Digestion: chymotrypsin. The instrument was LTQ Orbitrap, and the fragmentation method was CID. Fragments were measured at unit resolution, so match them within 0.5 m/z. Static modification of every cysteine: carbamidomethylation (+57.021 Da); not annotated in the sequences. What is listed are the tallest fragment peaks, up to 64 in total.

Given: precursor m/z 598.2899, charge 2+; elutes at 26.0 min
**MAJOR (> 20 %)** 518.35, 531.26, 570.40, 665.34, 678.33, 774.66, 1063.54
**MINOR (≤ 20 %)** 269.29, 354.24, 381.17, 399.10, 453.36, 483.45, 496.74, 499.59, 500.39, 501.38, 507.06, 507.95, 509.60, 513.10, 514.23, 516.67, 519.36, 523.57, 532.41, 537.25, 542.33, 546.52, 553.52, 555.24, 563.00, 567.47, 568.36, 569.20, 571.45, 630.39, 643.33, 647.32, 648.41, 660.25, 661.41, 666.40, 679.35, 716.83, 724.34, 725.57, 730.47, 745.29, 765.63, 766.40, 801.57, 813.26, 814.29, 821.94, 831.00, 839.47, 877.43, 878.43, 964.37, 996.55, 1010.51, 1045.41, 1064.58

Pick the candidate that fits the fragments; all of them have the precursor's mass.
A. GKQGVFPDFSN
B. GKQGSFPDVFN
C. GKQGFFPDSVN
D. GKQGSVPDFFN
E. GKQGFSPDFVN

Answer: C
Matched b and y ions by option: 3 for A, 3 for B, 8 for C, 4 for D and 6 for E.

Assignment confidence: 0.99
Peak assignments: 531.26 is y5, 678.33 is y6, 1010.51 is y9, 518.35 is b5, 665.34 is b6, 877.43 is b8, 964.37 is b9, 1063.54 is b10, 514.23 is y5-NH3, 660.25 is y6-H2O, 354.24 is b4-NH3, 647.32 is b6-H2O, 745.29 is b7-NH3, 519.36 is b5 isotope, 532.41 is y5 isotope, 666.40 is b6 isotope, 679.35 is y6 isotope, 878.43 is b8 isotope, 1064.58 is b10 isotope